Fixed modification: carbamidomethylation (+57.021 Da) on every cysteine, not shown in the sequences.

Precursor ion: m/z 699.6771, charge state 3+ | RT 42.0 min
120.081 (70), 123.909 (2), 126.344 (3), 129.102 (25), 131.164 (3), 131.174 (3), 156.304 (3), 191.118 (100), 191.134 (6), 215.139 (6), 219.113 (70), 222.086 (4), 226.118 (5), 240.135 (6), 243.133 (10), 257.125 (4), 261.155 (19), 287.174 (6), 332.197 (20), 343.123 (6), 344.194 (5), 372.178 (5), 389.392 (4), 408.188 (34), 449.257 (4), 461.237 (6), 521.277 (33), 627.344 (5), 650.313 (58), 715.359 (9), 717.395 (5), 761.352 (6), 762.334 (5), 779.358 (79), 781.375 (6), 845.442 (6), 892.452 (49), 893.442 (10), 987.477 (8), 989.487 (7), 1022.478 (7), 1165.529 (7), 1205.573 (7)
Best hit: AFLEKQQSGSELEELM(ox)NK - 0.99
PTMs: oxidation on M16 | Elemental formula: C89H145N23O33S | Monoisotopic mass: 2096.0096 Da | Mass error: -0.1 ppm | Bond coverage: 13 of 17 | Protein match: Epidermal growth factor receptor kinase substrate 8-like protein 2 (EPS8L2, Q9H6S3) | Taxon: Homo sapiens | Precursor neutral mass: 2096.009 Da
Assigned peaks:
imm(F) 120.081
y1-18 129.102
a2 191.118
internal LE-28 215.139
b2 219.113
internal LE 243.133
internal QQ 257.125
y2 261.155
b3 332.197
y3-64 344.194
y3 408.188
b4 461.237
y4 521.277
y5 650.313
b13-18^2+ 715.359
b6 717.395
y6-18 761.352
y6-17 762.334
y6 779.358
b7 845.442
y7 892.452
b9 989.487
y10 1165.529
b11 1205.573

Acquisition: Sampled organism(s): Homo sapiens. Peptides were generated by digestion with trypsin. Fragmentation was done with HCD.